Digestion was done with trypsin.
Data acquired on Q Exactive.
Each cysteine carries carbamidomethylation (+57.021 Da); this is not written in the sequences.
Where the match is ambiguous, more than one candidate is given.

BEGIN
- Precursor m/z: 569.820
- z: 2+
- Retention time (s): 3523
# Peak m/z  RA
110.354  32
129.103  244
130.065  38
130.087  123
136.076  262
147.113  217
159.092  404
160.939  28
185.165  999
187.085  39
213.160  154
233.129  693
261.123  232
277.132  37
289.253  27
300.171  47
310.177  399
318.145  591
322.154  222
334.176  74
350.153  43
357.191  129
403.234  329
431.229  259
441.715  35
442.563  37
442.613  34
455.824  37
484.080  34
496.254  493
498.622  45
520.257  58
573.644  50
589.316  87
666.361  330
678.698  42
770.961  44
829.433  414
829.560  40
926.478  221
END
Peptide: IVPYGIWYK (99%)
Modified residues: none; Chemical formula: C59H83N11O12; Cleavages seen: 6 of 8; Protein: BIG2 domain-containing protein (HMPREF9195_00010, A0AA87TFW0); Residues whose order the peaks leave open: I1-V2, G5-I6
Peak identities:
m/z 129.10: y1-H2O+
m/z 130.09: y1-NH3+
m/z 136.08: imm Y
m/z 147.11: y1+
m/z 159.09: imm W
m/z 185.17: a2+
m/z 213.16: b2+
m/z 233.13: internal PY-CO
m/z 261.12: internal PY
m/z 300.17: internal IW
m/z 310.18: y2+
m/z 318.15: internal PYG
m/z 322.15: internal WY-CO
m/z 334.18: internal YGI
m/z 350.15: internal WY
m/z 357.19: internal GIW
m/z 431.23: internal PYGI
m/z 496.25: y3+
m/z 520.26: internal YGIW
m/z 666.36: y5+
m/z 829.43: y6+
m/z 926.48: y7+